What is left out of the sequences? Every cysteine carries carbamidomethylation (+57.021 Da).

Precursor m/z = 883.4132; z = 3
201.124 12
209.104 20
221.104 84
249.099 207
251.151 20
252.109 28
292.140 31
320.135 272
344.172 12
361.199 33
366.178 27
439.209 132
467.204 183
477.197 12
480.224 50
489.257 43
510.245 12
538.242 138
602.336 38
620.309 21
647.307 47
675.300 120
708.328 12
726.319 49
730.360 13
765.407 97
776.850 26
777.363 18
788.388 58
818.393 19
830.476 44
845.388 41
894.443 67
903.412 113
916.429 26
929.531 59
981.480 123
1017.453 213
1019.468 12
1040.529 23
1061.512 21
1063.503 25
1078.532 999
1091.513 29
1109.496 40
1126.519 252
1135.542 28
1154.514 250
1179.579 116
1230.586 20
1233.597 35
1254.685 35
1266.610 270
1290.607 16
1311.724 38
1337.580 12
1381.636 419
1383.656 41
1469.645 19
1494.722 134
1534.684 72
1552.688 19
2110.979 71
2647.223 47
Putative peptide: (pyro)-QHAFAHIDNHLDSTPSEYIQWR (0.99)
Chemical formula: C119H166N34O36
Theoretical neutral mass: 2647.2204 Da
Backbone bonds with an ion: 19 of 21
What each peak is: y2 361.199; y3 489.257; y4 602.336; y5 765.407; y6 894.443; y7 981.480; y8 1078.532; y9 1179.579; y10 1266.610; y11 1381.636; y12 1494.722; y17 2110.979; y18^2 1091.513; b2 249.099; b3 320.135; b4 467.204; b5 538.242; b6 675.300; b7 788.388; b8 903.412; b9 1017.453; b10 1154.514; b13 1469.645; y2-NH3 344.172; y6-NH3^2 439.209; y8-NH3 1061.512; b14-H2O 1552.688; b14-H2O^2 776.850; a2 221.104; a3 292.140; a5 510.245; a6 647.307; a10 1126.519; int(HA) 209.104; int(HI) 251.151; int(NH) 252.109; int(HID) 366.178; int(PSEY) 477.197; int(HIDN) 480.224

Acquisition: organism=Verticillium dahliae JR2. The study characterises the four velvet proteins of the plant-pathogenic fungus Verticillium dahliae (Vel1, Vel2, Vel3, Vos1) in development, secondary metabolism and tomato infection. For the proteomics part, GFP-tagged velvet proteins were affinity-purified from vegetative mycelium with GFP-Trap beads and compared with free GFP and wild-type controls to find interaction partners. Digestion enzyme: trypsin. Instrument for these spectra: Q Exactive HF. Fragment peaks have been charge-reduced to 1+ wherever their charge could be determined.